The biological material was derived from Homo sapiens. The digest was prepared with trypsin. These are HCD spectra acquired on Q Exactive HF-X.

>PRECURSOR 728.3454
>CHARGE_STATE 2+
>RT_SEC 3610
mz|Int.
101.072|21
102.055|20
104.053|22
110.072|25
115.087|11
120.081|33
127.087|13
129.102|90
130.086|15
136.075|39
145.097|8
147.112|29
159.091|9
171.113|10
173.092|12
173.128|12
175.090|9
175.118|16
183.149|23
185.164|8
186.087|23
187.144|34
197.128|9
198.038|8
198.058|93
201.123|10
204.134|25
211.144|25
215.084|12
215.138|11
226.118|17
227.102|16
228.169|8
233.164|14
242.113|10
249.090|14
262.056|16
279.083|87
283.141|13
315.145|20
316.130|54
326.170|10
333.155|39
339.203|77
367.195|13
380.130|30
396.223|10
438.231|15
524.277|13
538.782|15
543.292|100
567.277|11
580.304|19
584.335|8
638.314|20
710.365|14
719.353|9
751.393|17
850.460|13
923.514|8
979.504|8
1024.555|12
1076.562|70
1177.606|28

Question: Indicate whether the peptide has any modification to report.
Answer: Yes. What should be reported: oxidation on M2.

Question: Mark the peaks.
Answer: 147.11 -> y(1) +K, 204.13 -> y(2) +G, 367.20 -> y(3) +Y, 438.23 -> y(4) +A, 567.28 -> y(5) +E, 638.31 -> y(6) +A, 751.39 -> y(7) +L, 850.46 -> y(8) +V, 979.50 -> y(9) +E, 1076.56 -> y(10) +P, 538.78 -> y(10)²⁺, 1177.61 -> y(11) +T, 279.08 -> b(2) +MM[+15.9949], 380.13 -> b(3) +T, 129.10 -> y(1)-H2O, 130.09 -> y(1)-NH3, 580.30 -> y(11)-H2O²⁺, 215.08 -> b(2)-CH4SO, 316.13 -> b(3)-CH4SO, 326.17 -> internal-PEV, 102.06 -> imm. E, 104.05 -> imm. M, 136.08 -> imm. Y

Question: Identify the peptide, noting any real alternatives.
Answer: MM[+15.9949]TPEVLAEAYGK
Est. probability: 85%
Not ruled out: M[+15.9949]MTPEVLAEAYGK - 15%
The fragments leave the site open.

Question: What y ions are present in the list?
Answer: y1, y2, y3, y4, y5, y6, y7, y8, y9, y10 and y11.

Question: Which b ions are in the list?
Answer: b2 and b3.

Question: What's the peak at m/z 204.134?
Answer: The ion at m/z 204.134 is y(2), corresponding to the last 2 residues (GK), charge 1+.

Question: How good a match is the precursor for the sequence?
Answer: Taking 728.3465 as the calculated m/z, the error equals -1.6 ppm.